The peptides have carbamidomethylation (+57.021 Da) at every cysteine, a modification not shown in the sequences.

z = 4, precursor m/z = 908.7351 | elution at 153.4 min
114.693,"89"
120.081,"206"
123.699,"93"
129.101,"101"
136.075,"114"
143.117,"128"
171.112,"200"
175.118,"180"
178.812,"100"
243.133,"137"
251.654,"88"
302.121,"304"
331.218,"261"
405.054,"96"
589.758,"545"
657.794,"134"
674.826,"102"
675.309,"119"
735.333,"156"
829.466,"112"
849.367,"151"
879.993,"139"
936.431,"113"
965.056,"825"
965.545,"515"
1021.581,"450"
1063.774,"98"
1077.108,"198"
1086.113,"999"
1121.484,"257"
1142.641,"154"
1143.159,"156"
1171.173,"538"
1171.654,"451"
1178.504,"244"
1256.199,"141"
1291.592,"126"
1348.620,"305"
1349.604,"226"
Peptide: [Formyl]-NDLAHGVNSGQGLGIEIIGTLQLVLCVLATTDRR
Conf.: 0.30
Observed mass: 3630.911 Da
Peak identities:
175.118 → y1 +R
331.218 → y2 +R
829.466 → y14++
879.993 → y15++ +T
965.056 → y17++ +IG
1021.581 → y18++ +I
1086.113 → y19++ +E
1142.641 → y20++ +I
1171.173 → y21++ +G
1256.199 → y23++ +GL
735.333 → b7
849.367 → b8 +N
936.431 → b9 +S
1121.484 → b11 +GQ
1178.504 → b12 +G
589.758 → b12++
1291.592 → b13 +L
1348.620 → b14 +G
674.826 → b14++
1077.108 → y19-H2O++
143.117 → int GL-CO
171.112 → int GL
243.133 → int IE

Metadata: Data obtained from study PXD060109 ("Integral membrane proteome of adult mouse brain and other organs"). Organism of origin: Mus musculus. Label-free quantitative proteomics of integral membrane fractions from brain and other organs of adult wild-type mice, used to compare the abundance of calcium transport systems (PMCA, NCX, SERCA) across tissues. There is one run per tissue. Experimental condition: genotype: wild type; material: spleen; extract: integral membrane fraction (carbonate-extracted); time: adult. Cleavage enzyme: trypsin.